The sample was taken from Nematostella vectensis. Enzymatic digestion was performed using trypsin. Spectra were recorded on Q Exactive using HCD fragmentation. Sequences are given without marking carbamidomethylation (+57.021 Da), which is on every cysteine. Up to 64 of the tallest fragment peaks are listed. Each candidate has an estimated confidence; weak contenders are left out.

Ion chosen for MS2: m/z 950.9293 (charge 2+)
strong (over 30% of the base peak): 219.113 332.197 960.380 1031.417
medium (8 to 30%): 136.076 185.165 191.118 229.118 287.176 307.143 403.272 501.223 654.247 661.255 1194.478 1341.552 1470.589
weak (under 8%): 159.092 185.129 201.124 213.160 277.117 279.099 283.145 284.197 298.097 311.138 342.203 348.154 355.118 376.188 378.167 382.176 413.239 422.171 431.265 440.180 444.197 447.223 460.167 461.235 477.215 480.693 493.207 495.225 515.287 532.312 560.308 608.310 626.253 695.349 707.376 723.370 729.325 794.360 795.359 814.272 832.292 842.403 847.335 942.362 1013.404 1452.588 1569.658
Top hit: FALVEFYAP[Oxidation]WCGHCK (80%); FALVEFYAPW[Oxidation]CGHCK (5%)
The fragments leave the site open.
Organism: Nematostella vectensis
Observed mass: 1899.844 Da
Marked peaks for the first candidate: 307.143 [y2]; 501.223 [y4]; 661.255 [y5]; 847.335 [y6]; 960.380 [y7]; 480.693 [y7(2+)]; 1031.417 [y8]; 1194.478 [y9]; 1341.552 [y10]; 1470.589 [y11]; 1569.658 [y12]; 219.113 [b2]; 332.197 [b3]; 431.265 [b4]; 560.308 [b5]; 707.376 [b6]; 1452.588 [y11-H2O]; 191.118 [a2]; 403.272 [a4]; 532.312 [a5]; 185.129 [int(AL)]; 185.165 [int(LV-CO)]; 201.124 [int(VE-CO)]; 213.160 [int(LV)]; 229.118 [int(VE)]; 277.117 [int(EF)]; 283.145 [int(FY-CO)]; 284.197 [int(ALV)]; 298.097 [int(HC)]; 311.138 [int(FY)]; 342.203 [int(LVE)]; 348.154 [int(YAP[Oxidation])]; 355.118 [int(CGH)]; 376.188 [int(VEF)]; 382.176 [int(FYA)]; 413.239 [int(ALVE)]; 422.171 [int(EFY-H2O)]; 440.180 [int(EFY)]; 460.167 [int(P[Oxidation]WC)]; 495.225 [int(FYAP[Oxidation])]; 654.247 [int(P[Oxidation]WCGH)]; 814.272 [int(P[Oxidation]WCGHC)]; 136.076 [immonium Y]; 159.092 [immonium W]